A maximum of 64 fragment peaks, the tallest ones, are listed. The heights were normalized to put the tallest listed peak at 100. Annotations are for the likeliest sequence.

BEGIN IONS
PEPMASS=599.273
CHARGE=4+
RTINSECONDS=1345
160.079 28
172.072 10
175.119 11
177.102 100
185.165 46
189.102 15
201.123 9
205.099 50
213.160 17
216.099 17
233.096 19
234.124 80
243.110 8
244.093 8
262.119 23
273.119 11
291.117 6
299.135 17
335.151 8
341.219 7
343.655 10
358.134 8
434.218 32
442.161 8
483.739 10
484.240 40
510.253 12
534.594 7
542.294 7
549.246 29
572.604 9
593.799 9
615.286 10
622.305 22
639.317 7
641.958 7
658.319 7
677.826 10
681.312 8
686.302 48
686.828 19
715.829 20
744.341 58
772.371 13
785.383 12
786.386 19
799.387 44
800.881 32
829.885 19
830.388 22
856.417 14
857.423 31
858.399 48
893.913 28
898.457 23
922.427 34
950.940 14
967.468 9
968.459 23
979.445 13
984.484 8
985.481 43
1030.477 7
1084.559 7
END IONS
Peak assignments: 175.119: y_1 +R | 335.151: y_2 +C(+57.02) | 434.218: y_3 +V | 549.246: y_4 +D | 686.302: y_5 +H | 343.655: y_5²⁺ | 799.387: y_6 +I | 898.457: y_7 +V | 542.294: y_8²⁺ +K(+57.02) | 622.305: y_9²⁺ +C(+57.02) | 686.828: y_10²⁺ +E | 744.341: y_11²⁺ +D | 800.881: y_12²⁺ +I | 858.399: y_13²⁺ +D | 572.604: y_13³⁺ | 893.913: y_14²⁺ +A | 922.427: y_15²⁺ +G | 615.286: y_15³⁺ | 979.445: y_16²⁺ +N | 205.099: b_2 +GF | 1030.477: b_18²⁺ | 677.826: y_10-H2O²⁺ | 177.102: a_2 | 172.072: int NG | 185.165: int VI-CO | 213.160: int VI | 216.099: int TN | 233.096: int MT | 243.110: int NGA | 244.093: int GAD | 273.119: int TNG | 358.134: int NGAD
Best candidate: GFMTNGADIDEC(+57.02)K(+57.02)VIHDVC(+57.02)R - very likely
PTMs: carbamidomethylation on C12, carbamidomethylation on K13 and carbamidomethylation on C19 | Formula: C98H156N30O34S3 | Source protein: Fibrillin-1 (FBN1, P35555) | Residues: 2395-2414 | Measured neutral mass: 2393.063 Da | Stretches of unproven order: G1-F2, M3-T4

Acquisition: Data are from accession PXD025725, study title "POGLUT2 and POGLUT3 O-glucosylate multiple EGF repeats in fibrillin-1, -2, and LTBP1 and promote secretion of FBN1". This sample is of Homo sapiens origin. Sample details: strain: HEK293T; material: recombinant protein purified from conditioned medium; genotype: wild type; protein: FBN1 C-terminal fragment. Proteins were digested with trypsin. Peptides were fragmented with HCD and the spectra were recorded on Q Exactive.